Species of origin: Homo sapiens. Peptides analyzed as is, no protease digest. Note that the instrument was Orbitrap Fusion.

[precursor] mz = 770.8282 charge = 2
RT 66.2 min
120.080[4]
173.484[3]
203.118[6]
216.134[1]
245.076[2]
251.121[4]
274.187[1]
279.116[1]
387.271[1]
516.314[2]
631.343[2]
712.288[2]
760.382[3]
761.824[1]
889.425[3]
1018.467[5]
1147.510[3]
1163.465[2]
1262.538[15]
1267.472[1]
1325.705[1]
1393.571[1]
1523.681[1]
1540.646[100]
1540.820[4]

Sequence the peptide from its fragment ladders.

The precursor ion (m/z 770.8282, charge 2+) has a neutral mass of 1539.642 Da.

Reading from the C-terminal end, the y series starts at water plus a proton (19.018):
y2 274.187: +255.169 = a gap that may be R + V (this step gives no order)
y3 387.271: +113.084 = L/I
y4 516.314: +129.043 = E
y5 631.343: +115.029 = D
y6 760.382: +129.039 = E
y7 889.425: +129.043 = E
y8 1018.467: +129.042 = E
y9 1147.510: +129.043 = E
y10 1262.538: +115.028 = D
y11 1393.571: +131.033 = M
Step from the last y ion to MH+: 147.08 = F

The b-ion series, read from the N-terminus, with a start of 1.007 (one proton):
b2 279.116: +278.109 = a gap that may be D + Y, or F + M (this step gives no order)
b ion 1267.472: +988.356 = a gap (residues unknown)
From the end of the b ladder to the whole peptide (MH+, less water): 255.17 = a gap that may be R + V (this step gives no order)

These steps get as far as FMDEEEEDEL(255.169 Da), leaving the gaps open. L = Leu or Ile.

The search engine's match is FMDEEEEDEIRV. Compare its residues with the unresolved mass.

The gap of 255.169 is RV, calculated 255.170.
Peptide mass: 1539.640 Da (calculated).

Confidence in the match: 99%
Ions assigned:
120.080  immonium F
251.121  a(2)
274.187  y(2)
279.116  b(2)
387.271  y(3)
516.314  y(4)
631.343  y(5)
712.288  b(11) 2+
760.382  y(6)
761.824  precursor-H2O 2+
889.425  y(7)
1018.467  y(8)
1147.510  y(9)
1262.538  y(10)
1267.472  b(10)
1393.571  y(11)
1540.646  precursor